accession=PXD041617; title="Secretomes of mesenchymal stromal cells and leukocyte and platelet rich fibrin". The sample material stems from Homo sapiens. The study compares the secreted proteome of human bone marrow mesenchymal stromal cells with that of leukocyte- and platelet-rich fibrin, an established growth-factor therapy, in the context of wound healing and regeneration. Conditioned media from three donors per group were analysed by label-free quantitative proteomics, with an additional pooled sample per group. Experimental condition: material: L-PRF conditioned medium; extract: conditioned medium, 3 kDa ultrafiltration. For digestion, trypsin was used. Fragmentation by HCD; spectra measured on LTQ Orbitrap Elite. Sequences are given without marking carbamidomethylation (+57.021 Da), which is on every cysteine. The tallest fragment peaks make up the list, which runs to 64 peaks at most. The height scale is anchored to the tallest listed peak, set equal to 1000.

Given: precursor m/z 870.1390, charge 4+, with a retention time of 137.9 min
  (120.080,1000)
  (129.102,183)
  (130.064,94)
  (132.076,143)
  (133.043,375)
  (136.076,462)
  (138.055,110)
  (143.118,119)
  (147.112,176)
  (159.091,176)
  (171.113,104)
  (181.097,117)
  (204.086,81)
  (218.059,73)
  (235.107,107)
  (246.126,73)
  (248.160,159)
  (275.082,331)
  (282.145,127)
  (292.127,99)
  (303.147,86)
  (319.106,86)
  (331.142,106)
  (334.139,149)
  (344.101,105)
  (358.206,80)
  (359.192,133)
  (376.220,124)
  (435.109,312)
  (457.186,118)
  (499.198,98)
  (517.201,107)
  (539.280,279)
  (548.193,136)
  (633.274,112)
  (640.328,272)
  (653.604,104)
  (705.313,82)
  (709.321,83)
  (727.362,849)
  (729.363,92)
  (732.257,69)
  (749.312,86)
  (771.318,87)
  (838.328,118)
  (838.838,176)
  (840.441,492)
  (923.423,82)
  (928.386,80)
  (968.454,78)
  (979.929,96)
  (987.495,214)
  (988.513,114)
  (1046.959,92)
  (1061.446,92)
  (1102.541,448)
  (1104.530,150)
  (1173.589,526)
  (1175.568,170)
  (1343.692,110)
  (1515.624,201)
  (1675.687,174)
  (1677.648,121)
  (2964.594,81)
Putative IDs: {"NCCILDERFGSYCPTTCGIADFLSTYQTK": 0.99}
Formula: C148H225N39O50S4 | Precursor error: +3.6 ppm | Backbone bonds with an ion: 17 of 28 | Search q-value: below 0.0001 | Species: Homo sapiens | Cleavage: one end was not made by the enzyme
Annotated peaks: Imm-F (120.080); y6 (727.362); y10 (1173.589); y7 (840.441); Imm-Y (136.076); y9 (1102.541); Imm-C(cam) (133.043); b2 (275.082); b3 (435.109); y4 (539.280); y5 (640.328); b12 (1515.624); y1-18 (129.102); y1 (147.112); b13 (1675.687); y2 (248.160); ADF internal (334.139); b4 (548.193); y3-17 (359.192); y3 (376.220); GI-28 internal (143.118); b13(2+) (838.328); b10(2+) (633.274); y12 (1343.692); CGI internal (331.142); GI internal (171.113); YQ internal (292.127); b8 (1061.446); b12-18(2+) (749.312); TCG internal (319.106); b15-18(2+) (928.386); y3-18 (358.206); CG internal (218.059)